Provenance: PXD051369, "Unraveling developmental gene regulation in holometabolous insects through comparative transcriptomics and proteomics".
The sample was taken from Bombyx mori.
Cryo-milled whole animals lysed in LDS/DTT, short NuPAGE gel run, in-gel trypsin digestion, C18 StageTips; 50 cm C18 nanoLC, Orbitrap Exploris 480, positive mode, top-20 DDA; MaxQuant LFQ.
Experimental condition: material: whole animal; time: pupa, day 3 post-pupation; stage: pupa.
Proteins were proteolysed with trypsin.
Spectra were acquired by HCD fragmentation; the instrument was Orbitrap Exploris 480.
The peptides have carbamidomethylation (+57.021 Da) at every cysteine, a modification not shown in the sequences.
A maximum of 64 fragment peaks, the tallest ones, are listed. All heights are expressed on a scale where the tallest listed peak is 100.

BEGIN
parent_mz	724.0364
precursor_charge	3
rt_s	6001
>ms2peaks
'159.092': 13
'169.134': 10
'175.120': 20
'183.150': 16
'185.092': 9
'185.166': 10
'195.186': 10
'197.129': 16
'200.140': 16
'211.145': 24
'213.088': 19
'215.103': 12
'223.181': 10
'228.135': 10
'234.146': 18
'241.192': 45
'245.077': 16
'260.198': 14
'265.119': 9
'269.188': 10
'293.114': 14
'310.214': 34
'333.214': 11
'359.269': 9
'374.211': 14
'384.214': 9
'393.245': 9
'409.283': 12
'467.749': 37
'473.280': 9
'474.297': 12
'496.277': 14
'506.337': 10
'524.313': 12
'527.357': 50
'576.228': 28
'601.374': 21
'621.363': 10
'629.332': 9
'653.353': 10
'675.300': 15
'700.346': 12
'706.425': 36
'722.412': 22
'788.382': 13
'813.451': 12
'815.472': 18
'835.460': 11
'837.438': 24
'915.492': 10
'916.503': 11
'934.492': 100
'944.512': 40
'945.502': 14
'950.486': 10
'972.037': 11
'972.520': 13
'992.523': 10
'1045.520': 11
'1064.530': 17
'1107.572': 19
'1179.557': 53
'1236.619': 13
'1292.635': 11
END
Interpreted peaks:
260.20: y2 +LK
359.27: y3 +V
474.30: y4 +D
621.36: y5 +F
722.41: y6 +T
837.44: y7 +D
934.49: y8 +P
467.75: y8++
601.37: b5
815.47: b7 +VD
944.51: b8 +E
1107.57: b9 +Y
1236.62: b10 +E
1045.52: y9-H2O
310.21: int PLV
374.21: int YPL
409.28: int PLVV
473.28: int YPLV
524.31: int PLVVD
576.23: int PDTFD
653.35: int PLVVDE
675.30: int PDTFDV
ID: KYPLVVDEYEPDTFDVLK, confident
Mods: none | Mass error: -0.4 ppm | Intensity explained: 42% | Source protein: Renin receptor (101742360, A0A8R2DM78) | Protein positions: 101-118